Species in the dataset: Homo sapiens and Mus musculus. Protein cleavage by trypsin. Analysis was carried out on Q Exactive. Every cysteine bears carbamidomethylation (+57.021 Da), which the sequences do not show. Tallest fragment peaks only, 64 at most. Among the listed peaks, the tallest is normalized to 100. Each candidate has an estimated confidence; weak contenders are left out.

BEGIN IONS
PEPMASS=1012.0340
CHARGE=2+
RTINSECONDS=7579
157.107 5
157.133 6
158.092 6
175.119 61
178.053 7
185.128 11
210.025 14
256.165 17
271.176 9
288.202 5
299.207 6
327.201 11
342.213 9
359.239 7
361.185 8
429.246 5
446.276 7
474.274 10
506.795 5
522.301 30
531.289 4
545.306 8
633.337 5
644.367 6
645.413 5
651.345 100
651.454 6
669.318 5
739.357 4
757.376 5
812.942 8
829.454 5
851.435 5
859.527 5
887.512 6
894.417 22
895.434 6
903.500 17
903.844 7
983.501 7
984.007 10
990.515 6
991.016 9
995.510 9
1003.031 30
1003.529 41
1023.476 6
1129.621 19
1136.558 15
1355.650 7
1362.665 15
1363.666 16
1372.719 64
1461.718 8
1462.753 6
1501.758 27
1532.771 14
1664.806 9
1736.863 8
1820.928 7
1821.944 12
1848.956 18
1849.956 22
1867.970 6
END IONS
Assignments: 157.107 [y1-H2O], 157.133 [a2], 158.092 [y1-NH3], 175.119 [y1], 185.128 [b2], 256.165 [b3], 271.176 [y2-NH3], 288.202 [y2], 299.207 [a4], 327.201 [b4], 342.213 [y3-NH3], 359.239 [y3], 361.185 [AAAF internal], 446.276 [a5], 474.274 [b5], 522.301 [y4], 545.306 [b6], 633.337 [y5-H2O], 644.367 [b7], 651.345 [y5], 887.512 [b9], 1003.031 [precursor-H2O++], 1003.529 [precursor-H2O++ isotope], 1023.476 [y8], 1129.621 [b11], 1136.558 [y9], 1362.665 [y11-NH3], 1363.666 [y11-NH3 isotope], 1372.719 [b13], 1461.718 [y12-NH3], 1501.758 [b14], 1532.771 [y13-NH3], 1664.806 [b15], 1820.928 [y16-H2O], 1821.944 [y16-H2O isotope], 1848.956 [b17], 1849.956 [b17 isotope]
Best candidate: LAAAFAVSRLEQDEYALR, 0.99
Elemental formula: C90H143N25O28; Matched intensity: 76%; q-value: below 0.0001; Taxon: Homo sapiens; Precursor neutral mass: 2022.053 Da; Order not fixed by the main ion series: L1-A2, S8-R9, Q12-D13